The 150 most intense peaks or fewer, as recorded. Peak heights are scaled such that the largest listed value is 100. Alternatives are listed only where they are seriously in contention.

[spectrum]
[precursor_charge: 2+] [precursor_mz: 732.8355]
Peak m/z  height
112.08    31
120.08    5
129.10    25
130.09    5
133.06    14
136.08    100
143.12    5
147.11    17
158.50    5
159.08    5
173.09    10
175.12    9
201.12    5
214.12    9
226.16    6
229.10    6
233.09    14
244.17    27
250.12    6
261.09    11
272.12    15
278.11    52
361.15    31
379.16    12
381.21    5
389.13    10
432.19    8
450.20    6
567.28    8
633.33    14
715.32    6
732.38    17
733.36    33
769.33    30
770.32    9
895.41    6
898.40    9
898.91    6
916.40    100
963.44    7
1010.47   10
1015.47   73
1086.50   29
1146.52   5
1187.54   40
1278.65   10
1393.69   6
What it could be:
1. YNTAVFSDE[+57.0215]YAK	80%
2. YNTAVFSD[+57.0215]EYAK	10%
Neutral mass: 1463.656 Da
Fragment assignments for the first candidate: y7 = 916.40, Y immonium = 136.08, y8 = 1015.47, b2 = 278.11, y10 = 1187.54, b3-H2O = 361.15, y6 = 769.33, y9 = 1086.50, y1-H2O = 129.10, y1 = 147.11, b3 = 379.16, b2-NH3 = 261.09, internal TA = 173.09, b8 = 898.40, b4-H2O = 432.19, y4 = 567.28, a2 = 250.12, b4 = 450.20, y3 = 381.21, y2-NH3 = 201.12, y1-NH3 = 130.09, F immonium = 120.08

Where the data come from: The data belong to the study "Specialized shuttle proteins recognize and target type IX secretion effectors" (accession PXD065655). Derived from Flavobacterium johnsoniae. Conditions of this sample: strain: CJ1827 (streptomycin-resistant derivative of ATCC 17061); material: cell lysate; medium: Casitone Yeast Extract (CYE); extract: anti-GFP co-immunoprecipitation after DSSO cross-linking. The peptides result from digestion with trypsin. Acquired on Q Exactive Plus. Peaks come from MaxQuant's processed lists, in which most multiply charged fragments are given as 1+.